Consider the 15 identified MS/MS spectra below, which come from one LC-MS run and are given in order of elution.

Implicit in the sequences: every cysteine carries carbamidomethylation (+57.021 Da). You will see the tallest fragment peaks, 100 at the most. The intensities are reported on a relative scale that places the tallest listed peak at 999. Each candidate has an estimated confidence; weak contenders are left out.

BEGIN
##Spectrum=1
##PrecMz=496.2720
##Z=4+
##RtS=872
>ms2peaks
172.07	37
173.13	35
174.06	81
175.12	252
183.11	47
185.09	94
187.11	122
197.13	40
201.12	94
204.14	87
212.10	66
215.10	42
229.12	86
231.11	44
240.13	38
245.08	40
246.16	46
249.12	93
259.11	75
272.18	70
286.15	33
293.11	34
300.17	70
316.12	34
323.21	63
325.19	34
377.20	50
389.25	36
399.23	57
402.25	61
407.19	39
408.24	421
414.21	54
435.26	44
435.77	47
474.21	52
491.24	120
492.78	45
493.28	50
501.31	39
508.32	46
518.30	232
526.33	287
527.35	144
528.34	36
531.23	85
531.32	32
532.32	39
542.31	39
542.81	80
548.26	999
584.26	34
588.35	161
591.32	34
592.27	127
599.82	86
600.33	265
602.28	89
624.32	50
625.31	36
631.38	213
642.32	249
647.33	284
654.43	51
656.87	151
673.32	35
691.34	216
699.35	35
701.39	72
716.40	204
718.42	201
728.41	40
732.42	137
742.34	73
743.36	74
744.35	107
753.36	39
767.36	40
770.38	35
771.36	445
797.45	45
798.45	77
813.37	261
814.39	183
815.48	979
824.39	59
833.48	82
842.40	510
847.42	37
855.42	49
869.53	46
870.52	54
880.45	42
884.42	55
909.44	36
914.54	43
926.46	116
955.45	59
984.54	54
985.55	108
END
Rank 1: AAAGTKEDPNLVPSITNKR [0.90]
Chemical formula: C84H144N26O29; Protein: Cytochrome c oxidase subunit 5B, mitochondrial (COX5B, M3YIS8); Protein positions: 69-87
Annotation: 175.12 [y1+], 325.19 [internal PNL], 399.23 [y7-H2O++], 408.24 [y7++], 518.30 [y4+], 624.32 [b13-NH3++], 631.38 [y5+], 701.39 [y6-NH3+], 718.42 [y6+], 744.35 [b8+], 797.45 [y7-H2O+], 798.45 [y7-NH3+], 815.48 [y7+], 824.39 [b9-NH3+], 914.54 [y8+], 955.45 [b10+]
Looks chimeric with: ERQLDEAVGNMAR (3+, m/z 496.91): 246.16 [y2+], 286.15 [b2+], 377.20 [y3+], 414.21 [b3+], 491.24 [y4+], 548.26 [y5+], 642.32 [b5+], 647.33 [y6+], 771.36 [b6+], 842.40 [b7+]

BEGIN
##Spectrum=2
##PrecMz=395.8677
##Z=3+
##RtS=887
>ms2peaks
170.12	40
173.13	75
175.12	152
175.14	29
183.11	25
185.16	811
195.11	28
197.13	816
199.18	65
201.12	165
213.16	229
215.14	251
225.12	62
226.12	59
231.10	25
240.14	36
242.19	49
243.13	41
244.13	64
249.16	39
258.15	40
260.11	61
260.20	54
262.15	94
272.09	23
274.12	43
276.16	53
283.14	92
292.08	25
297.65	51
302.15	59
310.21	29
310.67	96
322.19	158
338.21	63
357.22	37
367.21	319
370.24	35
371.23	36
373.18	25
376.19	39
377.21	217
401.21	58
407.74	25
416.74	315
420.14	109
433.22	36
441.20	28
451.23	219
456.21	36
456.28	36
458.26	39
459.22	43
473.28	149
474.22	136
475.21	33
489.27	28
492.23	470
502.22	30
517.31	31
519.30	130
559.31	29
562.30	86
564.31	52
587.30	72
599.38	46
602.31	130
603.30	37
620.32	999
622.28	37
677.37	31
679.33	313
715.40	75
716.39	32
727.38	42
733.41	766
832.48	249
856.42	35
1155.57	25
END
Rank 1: SNKEYLEFR [0.90]
Chemical formula: C53H80N14O17
Annotation: 175.12 [y1+], 226.12 [y3++], 322.19 [y2+], 433.22 [y3-H2O+], 441.20 [b4-H2O+], 451.23 [y3+], 459.22 [b4+], 564.31 [y4+], 622.28 [b5+], 727.38 [y5+], 856.42 [y6+]

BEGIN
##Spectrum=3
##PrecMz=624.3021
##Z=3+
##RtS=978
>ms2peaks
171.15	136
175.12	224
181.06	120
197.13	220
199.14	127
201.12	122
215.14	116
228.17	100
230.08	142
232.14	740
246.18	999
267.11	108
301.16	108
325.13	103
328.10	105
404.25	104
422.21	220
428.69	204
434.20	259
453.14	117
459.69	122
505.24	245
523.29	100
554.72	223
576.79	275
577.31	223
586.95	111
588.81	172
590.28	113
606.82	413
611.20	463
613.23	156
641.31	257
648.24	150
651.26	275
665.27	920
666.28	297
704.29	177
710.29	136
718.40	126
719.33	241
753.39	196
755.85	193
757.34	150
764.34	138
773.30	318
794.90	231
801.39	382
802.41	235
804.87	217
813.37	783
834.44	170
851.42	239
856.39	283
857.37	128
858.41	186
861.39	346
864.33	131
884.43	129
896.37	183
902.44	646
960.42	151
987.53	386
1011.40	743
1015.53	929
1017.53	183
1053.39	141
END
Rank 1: LGLMRDDTIHENDDVK [0.90]
Chemical formula: C77H127N23O29S
Annotation: 228.17 [y2-H2O+], 246.18 [y2+], 428.69 [y7++], 576.79 [b10++], 590.28 [y5+], 641.31 [b11++], 719.33 [y6+], 755.85 [b13++], 801.39 [b7+], 813.37 [b14++], 856.39 [y7+], 884.43 [b8-H2O+], 902.44 [b8+], 987.53 [a9+], 1015.53 [b9+]

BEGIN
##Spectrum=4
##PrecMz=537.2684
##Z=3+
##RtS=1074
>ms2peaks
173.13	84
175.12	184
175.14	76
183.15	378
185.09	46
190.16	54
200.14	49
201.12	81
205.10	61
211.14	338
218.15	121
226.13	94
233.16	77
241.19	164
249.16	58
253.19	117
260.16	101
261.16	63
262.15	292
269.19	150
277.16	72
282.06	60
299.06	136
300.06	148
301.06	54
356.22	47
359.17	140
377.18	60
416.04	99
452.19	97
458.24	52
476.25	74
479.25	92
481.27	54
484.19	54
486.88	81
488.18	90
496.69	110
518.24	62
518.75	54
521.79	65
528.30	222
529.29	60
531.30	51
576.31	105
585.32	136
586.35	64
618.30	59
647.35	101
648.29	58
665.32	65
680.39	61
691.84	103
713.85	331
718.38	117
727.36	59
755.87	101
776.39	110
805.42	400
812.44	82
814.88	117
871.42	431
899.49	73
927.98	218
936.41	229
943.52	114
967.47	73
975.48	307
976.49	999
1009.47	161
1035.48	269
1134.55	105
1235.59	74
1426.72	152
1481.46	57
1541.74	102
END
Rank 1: VGAFTVVCKDADEAK [0.99]
Chemical formula: C69H112N18O24S
Annotation: 200.14 [a3+], 201.12 [y2-NH3+], 218.15 [y2+], 458.24 [b5-H2O+], 476.25 [b5+], 518.24 [y9++], 618.30 [y11++], 648.29 [y6+], 691.84 [y12++], 727.36 [y13++], 755.87 [y14++], 776.39 [y7+], 936.41 [y8+], 1035.48 [y9+], 1134.55 [y10+], 1235.59 [y11+]

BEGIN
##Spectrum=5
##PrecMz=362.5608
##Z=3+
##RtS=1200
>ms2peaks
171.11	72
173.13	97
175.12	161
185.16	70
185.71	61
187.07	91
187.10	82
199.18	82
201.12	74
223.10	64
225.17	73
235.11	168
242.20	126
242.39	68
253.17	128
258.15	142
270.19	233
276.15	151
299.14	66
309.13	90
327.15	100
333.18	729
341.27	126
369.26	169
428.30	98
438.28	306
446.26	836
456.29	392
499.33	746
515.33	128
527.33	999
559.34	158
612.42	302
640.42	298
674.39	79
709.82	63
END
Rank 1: RLVSALLGEK [0.99]
Chemical formula: C48H88N14O14; Protein: A-kinase anchor protein 4 (AKAP4, A0A8U0MUB6); Protein positions: 420-429
Annotation: 171.11 [internal LG], 187.07 [internal GE], 242.20 [a2+], 253.17 [b2-NH3+], 258.15 [y2-H2O+], 270.19 [b2+], 276.15 [y2+], 333.18 [y3+], 341.27 [a3+], 369.26 [b3+], 428.30 [a4+], 438.28 [b4-H2O+], 446.26 [y4+], 456.29 [b4+], 499.33 [a5+], 527.33 [b5+], 559.34 [y5+], 612.42 [a6+], 640.42 [b6+]

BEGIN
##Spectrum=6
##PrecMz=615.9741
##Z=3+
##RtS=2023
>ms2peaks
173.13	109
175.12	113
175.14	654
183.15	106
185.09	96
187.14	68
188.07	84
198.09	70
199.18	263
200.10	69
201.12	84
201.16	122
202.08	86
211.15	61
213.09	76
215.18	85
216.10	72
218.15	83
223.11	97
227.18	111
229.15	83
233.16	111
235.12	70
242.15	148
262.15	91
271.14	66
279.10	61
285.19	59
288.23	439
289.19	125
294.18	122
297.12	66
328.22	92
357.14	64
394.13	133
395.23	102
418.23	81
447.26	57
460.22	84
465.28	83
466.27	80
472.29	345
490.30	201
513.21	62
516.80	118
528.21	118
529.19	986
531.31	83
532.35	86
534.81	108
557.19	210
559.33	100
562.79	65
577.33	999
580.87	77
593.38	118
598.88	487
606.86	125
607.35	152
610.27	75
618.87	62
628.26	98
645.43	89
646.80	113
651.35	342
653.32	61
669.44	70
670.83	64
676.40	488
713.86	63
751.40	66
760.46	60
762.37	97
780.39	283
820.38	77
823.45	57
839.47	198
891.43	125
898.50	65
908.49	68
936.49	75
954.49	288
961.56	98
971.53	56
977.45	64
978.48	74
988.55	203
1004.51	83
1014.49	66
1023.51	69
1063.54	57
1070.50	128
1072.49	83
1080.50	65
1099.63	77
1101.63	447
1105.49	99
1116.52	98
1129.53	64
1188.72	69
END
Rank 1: GIIQAAPDGGWEGQATFK [0.90]
Chemical formula: C83H124N22O26; Protein: WBP2 N-terminal like (WBP2NL, M3YY23); Protein positions: 77-94
Annotation: 294.18 [y2+], 395.23 [y3+], 465.28 [b5-H2O+], 466.27 [y4+], 646.80 [y12++], 651.35 [y6+], 762.37 [y7-H2O+], 780.39 [y7+], 823.45 [b9+], 1023.51 [y9+], 1080.50 [y10+]

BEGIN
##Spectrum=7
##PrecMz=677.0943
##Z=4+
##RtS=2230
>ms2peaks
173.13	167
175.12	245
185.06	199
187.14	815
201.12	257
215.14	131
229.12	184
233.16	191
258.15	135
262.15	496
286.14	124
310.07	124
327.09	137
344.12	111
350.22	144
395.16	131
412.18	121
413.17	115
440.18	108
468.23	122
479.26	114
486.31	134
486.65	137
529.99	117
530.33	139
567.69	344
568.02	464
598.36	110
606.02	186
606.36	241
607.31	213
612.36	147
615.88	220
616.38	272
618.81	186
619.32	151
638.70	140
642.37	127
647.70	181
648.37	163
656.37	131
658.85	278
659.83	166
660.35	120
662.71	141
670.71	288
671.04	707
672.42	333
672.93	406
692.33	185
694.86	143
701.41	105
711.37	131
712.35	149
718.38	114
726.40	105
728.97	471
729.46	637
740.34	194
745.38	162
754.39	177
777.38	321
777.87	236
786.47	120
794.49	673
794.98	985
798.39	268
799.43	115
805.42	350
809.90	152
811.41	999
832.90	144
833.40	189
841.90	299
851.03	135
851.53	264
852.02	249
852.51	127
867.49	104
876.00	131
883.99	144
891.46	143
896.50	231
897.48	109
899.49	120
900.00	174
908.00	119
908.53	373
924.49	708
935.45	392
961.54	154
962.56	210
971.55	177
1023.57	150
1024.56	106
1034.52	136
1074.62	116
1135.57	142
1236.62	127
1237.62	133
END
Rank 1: VIHEQFGIVEGLM(ox)TTVHSYTATQK [0.99]
Chemical formula: C120H189N31O38S; Protein: Glyceraldehyde-3-phosphate dehydrogenase (GAPDHS, A0A8U0RYL2); Protein positions: 234-257
Annotation: 258.15 [y2-NH3+], 286.14 [internal VEG], 350.22 [b3+], 395.16 [internal HEQ], 468.23 [y8++], 479.26 [b4+], 607.31 [b5+], 618.81 [y11++], 692.33 [y12++], 711.37 [y6+], 745.38 [y14-CH4SO++], 754.39 [b6+], 777.38 [y14++], 798.39 [y7+], 809.90 [y15-CH4SO++], 811.41 [b7+], 832.90 [y15-H2O++], 833.40 [y15-NH3++], 841.90 [y15++], 896.50 [a8+], 924.49 [b8+], 935.45 [y8+], 1023.57 [b9+], 1034.52 [y9+], 1135.57 [y10+], 1236.62 [y11+], 1237.62 [y11+ isotope]

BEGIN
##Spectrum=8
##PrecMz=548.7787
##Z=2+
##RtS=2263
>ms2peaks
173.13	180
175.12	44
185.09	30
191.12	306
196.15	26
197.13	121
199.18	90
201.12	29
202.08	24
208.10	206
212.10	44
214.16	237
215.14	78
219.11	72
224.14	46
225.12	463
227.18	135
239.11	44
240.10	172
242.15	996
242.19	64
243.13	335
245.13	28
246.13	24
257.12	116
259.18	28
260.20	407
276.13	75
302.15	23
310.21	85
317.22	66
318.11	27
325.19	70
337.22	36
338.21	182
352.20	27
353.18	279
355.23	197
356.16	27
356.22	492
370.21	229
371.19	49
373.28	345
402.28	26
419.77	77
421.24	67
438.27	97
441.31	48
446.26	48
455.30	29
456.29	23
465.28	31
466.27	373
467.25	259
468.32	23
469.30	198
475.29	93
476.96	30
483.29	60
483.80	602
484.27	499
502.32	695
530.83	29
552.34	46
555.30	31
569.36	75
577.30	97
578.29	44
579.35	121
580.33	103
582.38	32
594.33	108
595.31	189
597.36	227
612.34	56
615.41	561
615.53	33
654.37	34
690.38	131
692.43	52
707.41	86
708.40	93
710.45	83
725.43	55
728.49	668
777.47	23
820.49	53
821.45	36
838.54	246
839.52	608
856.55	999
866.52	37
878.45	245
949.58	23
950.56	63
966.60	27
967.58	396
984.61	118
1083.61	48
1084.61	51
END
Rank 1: AFGMLMEGLK [0.90]
Chemical formula: C49H81N11O13S2
Annotation: 191.12 [a2+], 219.11 [b2+], 242.19 [y2-H2O+], 260.20 [y2+], 276.13 [b3+], 317.22 [y3+], 446.26 [y4+], 577.30 [y5+], 690.38 [y6+], 878.45 [y8+]
Looks chimeric with: LQQLIEILK (2+, m/z 549.35): 242.15 [b2+], 370.21 [b3+], 373.28 [y3+], 483.29 [b4+], 502.32 [y4+], 615.41 [y5+], 728.49 [y6+], 856.55 [y7+], 984.61 [y8+]

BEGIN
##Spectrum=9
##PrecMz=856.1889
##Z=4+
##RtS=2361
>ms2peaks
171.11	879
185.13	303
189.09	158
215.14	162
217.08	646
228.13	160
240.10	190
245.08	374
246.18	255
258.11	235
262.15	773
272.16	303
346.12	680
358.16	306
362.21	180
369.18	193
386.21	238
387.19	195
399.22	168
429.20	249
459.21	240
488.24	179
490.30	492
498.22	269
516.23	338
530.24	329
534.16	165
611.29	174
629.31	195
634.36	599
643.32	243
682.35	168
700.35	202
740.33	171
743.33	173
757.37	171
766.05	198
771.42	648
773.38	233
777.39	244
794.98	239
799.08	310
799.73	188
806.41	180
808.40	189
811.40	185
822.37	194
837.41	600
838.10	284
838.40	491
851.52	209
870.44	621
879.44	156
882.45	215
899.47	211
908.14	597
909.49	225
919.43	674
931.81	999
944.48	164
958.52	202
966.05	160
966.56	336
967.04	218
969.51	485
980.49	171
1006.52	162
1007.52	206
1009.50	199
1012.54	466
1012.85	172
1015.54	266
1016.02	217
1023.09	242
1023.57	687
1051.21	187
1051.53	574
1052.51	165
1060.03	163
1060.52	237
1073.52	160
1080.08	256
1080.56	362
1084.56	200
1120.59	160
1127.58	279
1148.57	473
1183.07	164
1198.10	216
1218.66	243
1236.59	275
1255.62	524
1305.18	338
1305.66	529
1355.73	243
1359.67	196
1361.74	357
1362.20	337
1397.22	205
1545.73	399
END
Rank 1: GLTDELALVDVHEDKLKGETMDLQHGSPFVK [0.99]
Chemical formula: C150H241N39O50S; Protein: L-lactate dehydrogenase (LOC101686916, A0A8U0NHL0); Protein positions: 86-116
Annotation: 171.11 [b2+], 185.13 [internal LA], 189.09 [internal TD-CO], 215.14 [internal LT], 217.08 [internal TD], 245.08 [internal DE], 246.18 [y2+], 272.16 [b3+], 346.12 [internal TDE], 358.16 [internal DEL], 369.18 [b4-H2O+], 386.21 [y7++], 387.19 [b4+], 429.20 [internal DELA], 459.21 [internal LTDE], 488.24 [a5+], 490.30 [y4+], 498.22 [b5-H2O+], 516.23 [b5+], 629.31 [b6+], 634.36 [y6+], 682.35 [b7-H2O+], 700.35 [b7+], 766.05 [y20+++], 771.42 [y7+], 773.38 [y14++], 799.08 [y21+++], 837.41 [y15++], 870.44 [y23+++], 882.45 [y8-NH3+], 899.47 [y8+], 908.14 [y24+++], 931.81 [y25+++], 969.51 [y26+++], 1006.52 [y18-H2O++], 1084.56 [y29+++], 1127.58 [y10+], 1148.57 [y20++], 1198.10 [y21++], 1255.62 [y22++], 1359.67 [y12+], 1397.22 [y25++], 1545.73 [y14+]
Looks chimeric with: TFLLYEQAQEEIAR (2+, m/z 855.94): 362.21 [b3+], 944.48 [y8+], 1073.52 [y9+], 1236.59 [y10+]

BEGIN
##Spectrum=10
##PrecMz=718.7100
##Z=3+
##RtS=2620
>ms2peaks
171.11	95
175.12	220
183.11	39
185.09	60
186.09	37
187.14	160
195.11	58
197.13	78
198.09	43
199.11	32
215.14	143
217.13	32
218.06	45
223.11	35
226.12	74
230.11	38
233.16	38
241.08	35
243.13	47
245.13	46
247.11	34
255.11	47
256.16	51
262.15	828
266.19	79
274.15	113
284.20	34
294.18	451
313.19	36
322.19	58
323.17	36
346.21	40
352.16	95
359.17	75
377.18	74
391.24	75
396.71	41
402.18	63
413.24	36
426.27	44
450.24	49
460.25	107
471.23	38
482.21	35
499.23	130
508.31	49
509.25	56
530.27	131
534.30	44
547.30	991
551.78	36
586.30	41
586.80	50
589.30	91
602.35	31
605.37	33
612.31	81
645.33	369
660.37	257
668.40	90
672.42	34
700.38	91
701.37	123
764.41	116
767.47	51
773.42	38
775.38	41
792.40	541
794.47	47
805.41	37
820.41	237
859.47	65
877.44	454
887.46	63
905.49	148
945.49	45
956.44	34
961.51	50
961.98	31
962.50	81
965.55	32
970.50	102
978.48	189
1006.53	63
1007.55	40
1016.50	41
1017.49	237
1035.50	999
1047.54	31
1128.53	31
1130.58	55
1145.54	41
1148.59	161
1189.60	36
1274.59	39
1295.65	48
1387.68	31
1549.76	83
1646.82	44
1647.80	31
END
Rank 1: VAIAALEVLEEENLAENAQK [0.90]
Chemical formula: C93H156N24O34
Annotation: 171.11 [b2+], 266.19 [b3-H2O+], 284.20 [b3+], 346.21 [y3+], 426.27 [b5+], 460.25 [y4+], 589.30 [y5+], 668.40 [b7+], 767.47 [b8+], 773.42 [y7+], 887.46 [y8+], 1016.50 [y9+], 1128.53 [y10-NH3+], 1145.54 [y10+], 1274.59 [y11+], 1387.68 [y12+]

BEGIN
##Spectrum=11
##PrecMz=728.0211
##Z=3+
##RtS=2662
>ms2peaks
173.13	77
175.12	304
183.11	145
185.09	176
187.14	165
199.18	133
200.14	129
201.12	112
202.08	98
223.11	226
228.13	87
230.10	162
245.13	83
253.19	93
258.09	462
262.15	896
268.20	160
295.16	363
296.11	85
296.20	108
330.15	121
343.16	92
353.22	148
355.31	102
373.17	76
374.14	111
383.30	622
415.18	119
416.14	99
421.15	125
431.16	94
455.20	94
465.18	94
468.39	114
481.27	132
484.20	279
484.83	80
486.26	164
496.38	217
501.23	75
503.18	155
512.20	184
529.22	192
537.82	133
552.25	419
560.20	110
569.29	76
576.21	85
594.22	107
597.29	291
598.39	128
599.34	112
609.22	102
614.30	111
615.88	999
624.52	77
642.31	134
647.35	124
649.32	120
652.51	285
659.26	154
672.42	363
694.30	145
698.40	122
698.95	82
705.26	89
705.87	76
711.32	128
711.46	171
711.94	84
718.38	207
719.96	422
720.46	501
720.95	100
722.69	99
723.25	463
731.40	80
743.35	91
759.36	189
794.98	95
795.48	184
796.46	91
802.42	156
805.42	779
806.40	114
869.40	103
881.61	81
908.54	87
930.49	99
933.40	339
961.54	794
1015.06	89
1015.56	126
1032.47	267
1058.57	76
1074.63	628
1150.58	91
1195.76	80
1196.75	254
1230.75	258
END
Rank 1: YGPM(ox)EEPLVIEKDLPCYL [0.90]
Chemical formula: C99H152N20O31S2; Protein: Glutathione peroxidase (GPX4, A0A8U0SLI1); Protein positions: 229-246
Annotation: 295.16 [y2+], 455.20 [y3+], 465.18 [b4+], 552.25 [y4+], 576.21 [b5-H2O+], 594.22 [b5+], 659.26 [b6-CH4SO+], 705.26 [b6-H2O+], 759.36 [b13++], 869.40 [b8-CH4SO+], 933.40 [b8+], 1032.47 [b9+], 1150.58 [y9+]

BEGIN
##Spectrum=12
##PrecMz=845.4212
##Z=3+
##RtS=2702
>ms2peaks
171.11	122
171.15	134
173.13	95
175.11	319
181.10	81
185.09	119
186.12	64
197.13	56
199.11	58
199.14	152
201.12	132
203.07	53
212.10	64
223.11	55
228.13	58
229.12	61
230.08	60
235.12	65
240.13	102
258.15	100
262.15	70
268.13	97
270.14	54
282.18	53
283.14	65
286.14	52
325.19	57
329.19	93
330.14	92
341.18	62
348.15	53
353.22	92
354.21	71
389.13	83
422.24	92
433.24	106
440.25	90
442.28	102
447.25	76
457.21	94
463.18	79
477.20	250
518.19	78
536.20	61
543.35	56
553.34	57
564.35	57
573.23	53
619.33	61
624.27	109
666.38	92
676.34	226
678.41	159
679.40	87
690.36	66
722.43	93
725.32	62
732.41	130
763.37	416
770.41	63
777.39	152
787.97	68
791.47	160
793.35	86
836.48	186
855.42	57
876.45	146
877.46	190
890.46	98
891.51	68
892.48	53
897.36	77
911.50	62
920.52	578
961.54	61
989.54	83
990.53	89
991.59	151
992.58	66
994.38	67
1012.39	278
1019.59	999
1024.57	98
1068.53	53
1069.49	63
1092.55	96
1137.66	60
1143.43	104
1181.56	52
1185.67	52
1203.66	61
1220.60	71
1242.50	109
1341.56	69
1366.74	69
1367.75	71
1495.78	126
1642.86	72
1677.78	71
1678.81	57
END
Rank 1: KGPAPLNLEVPSYEFTGDDMVVVG [0.90]
Chemical formula: C114H176N26O37S
Annotation: 175.11 [y2+], 186.12 [b2+], 282.18 [internal APL], 325.19 [internal PLN], 330.14 [internal PSY-H2O], 348.15 [internal PSY], 354.21 [b4+], 389.13 [internal TGDD], 477.20 [internal PSYE], 564.35 [b6+], 624.27 [internal PSYEF], 666.38 [internal PLNLEV], 791.47 [b8+], 920.52 [b9+], 991.59 [a10+], 1019.59 [b10+], 1185.67 [b12-H2O+], 1203.66 [b12+], 1366.74 [b13+], 1367.75 [b13+ isotope], 1495.78 [b14+], 1642.86 [b15+]

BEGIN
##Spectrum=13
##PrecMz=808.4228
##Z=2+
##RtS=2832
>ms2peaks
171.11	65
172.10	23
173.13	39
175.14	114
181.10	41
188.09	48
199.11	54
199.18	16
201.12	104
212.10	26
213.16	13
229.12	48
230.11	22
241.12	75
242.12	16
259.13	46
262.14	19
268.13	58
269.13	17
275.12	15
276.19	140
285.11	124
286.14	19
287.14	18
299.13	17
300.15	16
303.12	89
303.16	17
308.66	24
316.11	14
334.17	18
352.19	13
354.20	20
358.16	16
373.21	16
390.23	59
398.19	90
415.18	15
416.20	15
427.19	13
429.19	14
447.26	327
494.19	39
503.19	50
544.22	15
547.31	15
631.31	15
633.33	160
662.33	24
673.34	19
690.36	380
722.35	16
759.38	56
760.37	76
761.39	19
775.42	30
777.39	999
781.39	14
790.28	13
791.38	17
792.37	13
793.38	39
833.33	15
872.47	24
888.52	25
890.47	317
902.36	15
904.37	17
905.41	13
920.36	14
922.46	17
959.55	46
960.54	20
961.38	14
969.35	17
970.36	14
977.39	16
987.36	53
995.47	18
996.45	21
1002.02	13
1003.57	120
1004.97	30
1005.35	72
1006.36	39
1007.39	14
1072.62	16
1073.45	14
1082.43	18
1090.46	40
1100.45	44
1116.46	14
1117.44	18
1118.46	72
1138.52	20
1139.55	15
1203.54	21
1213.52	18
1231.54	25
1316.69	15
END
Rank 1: DLADELALIDVSVDK [0.90]
Chemical formula: C70H118N16O27; Protein: L-lactate dehydrogenase (LOC101687503, A0A8U0SV46); Protein positions: 43-57
Annotation: 201.12 [a2+], 229.12 [b2+], 262.14 [y2+], 300.15 [b3+], 415.18 [b4+], 544.22 [b5+], 547.31 [y5+], 662.33 [y6+], 775.42 [y7+], 959.55 [y9+], 1072.62 [y10+], 1316.69 [y12+]

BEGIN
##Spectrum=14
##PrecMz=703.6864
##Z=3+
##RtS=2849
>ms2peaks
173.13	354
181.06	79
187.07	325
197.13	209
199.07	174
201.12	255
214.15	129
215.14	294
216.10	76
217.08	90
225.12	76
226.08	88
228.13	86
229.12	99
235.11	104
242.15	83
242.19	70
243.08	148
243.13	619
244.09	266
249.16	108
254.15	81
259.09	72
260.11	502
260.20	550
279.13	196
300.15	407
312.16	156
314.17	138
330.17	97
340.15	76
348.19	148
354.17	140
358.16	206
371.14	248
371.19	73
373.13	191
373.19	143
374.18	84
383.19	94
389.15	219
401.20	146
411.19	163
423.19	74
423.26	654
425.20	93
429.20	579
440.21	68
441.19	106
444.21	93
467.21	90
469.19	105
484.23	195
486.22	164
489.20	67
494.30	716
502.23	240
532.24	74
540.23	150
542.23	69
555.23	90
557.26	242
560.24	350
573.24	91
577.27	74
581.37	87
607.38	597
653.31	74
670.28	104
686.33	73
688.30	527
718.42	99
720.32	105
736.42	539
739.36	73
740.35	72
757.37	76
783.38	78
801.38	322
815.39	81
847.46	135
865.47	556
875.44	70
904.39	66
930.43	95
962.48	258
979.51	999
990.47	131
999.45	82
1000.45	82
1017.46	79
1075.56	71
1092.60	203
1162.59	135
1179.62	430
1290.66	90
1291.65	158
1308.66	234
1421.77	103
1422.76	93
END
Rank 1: ADLEMQIESLNEELAYLK [0.99]
Chemical formula: C92H149N21O33S
Annotation: 173.13 [internal SL-CO], 187.07 [b2+], 199.07 [internal ES-H2O], 201.12 [internal SL], 214.15 [internal QI-CO], 215.14 [internal LE-CO], 216.10 [internal NE-CO], 217.08 [internal ES], 225.12 [internal LE-H2O], 226.08 [internal NE-H2O], 228.13 [internal LN], 229.12 [internal DL], 235.11 [internal AY], 242.15 [internal QI], 242.19 [y2-H2O+], 243.13 [internal LE], 244.09 [internal NE], 259.09 [internal EE], 260.11 [internal MQ], 260.20 [y2+], 300.15 [b3+], 312.16 [internal IES-H2O], 314.17 [internal ELA], 330.17 [internal IES], 340.15 [internal DLE-H2O], 348.19 [internal LAY], 358.16 [internal DLE], 371.14 [internal EMQ-H2O], 371.19 [internal QIE], 373.13 [internal NEE], 373.19 [internal MQI], 389.15 [internal EMQ], 401.20 [a4+], 411.19 [b4-H2O+], 423.26 [y3+], 429.20 [b4+], 444.21 [internal ESLN], 486.22 [internal LNEE], 489.20 [internal DLEM], 494.30 [y4+], 502.23 [internal LEMQ], 532.24 [a5+], 542.23 [b5-H2O+], 560.24 [b5+], 607.38 [y5+], 670.28 [b6-H2O+], 688.30 [b6+], 736.42 [y6+], 783.38 [b7-H2O+], 801.38 [b7+], 847.46 [y7-H2O+], 865.47 [y7+], 962.48 [y8-NH3+], 979.51 [y8+], 1017.46 [b9+], 1075.56 [y9-NH3+], 1092.60 [y9+], 1162.59 [y10-NH3+], 1179.62 [y10+], 1290.66 [y11-H2O+], 1291.65 [y11-NH3+], 1308.66 [y11+]

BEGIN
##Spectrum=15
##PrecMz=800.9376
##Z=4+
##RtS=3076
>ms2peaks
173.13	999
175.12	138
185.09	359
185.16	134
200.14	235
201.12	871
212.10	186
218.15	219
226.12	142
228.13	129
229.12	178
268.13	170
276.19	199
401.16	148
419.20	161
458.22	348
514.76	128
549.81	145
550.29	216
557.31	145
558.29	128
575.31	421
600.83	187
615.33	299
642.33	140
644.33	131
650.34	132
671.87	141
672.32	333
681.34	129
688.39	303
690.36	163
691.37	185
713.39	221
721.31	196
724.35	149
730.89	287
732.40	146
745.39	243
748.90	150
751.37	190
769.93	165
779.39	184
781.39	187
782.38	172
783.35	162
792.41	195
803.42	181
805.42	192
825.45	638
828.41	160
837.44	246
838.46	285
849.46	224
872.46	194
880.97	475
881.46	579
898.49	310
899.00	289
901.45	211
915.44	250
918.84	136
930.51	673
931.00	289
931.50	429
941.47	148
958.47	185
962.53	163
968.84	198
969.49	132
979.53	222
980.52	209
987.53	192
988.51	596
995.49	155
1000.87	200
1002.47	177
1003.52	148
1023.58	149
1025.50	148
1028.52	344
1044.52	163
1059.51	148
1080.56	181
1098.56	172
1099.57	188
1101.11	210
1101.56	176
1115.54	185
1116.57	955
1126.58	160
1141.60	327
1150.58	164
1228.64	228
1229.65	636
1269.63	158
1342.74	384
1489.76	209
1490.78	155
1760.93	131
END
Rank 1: ISPSTDSLAKDLIVSALM(ox)LIQYHLTQQAK [0.99]
Chemical formula: C142H238N36O45S; Protein: A-kinase anchor protein 4 (AKAP4, A0A8U0MUB6); Protein positions: 524-552
Annotation: 173.13 [a2+], 185.09 [internal SP], 200.14 [y2-H2O+], 201.12 [b2+], 218.15 [y2+], 229.12 [internal DL], 401.16 [internal PSTD], 419.20 [internal SALM(ox)], 557.31 [y5-H2O+], 558.29 [b11++], 575.31 [y5+], 615.33 [y10++], 671.87 [y11++], 688.39 [y6+], 713.39 [y12-CH4SO++], 745.39 [y12++], 825.45 [y7+], 837.44 [y14++], 838.46 [y22+++], 872.46 [y15-NH3++], 880.97 [y15++], 930.51 [y16++], 988.51 [y8+], 1000.87 [y27+++], 1098.56 [y9-H2O+], 1099.57 [y9-NH3+], 1101.11 [y19++], 1115.54 [b11+], 1116.57 [y9+], 1228.64 [b12+], 1229.65 [y10+], 1342.74 [y11+], 1489.76 [y12+], 1760.93 [y15+]

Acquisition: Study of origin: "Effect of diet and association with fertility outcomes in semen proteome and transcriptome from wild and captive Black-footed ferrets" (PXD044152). The biological source of the sample is Mustela nigripes. The sample: material: semen (pooled by diet group); method: C18 nanoLC 60 min, Orbitrap Exploris 480, data-dependent acquisition. Protein digestion was performed with trypsin.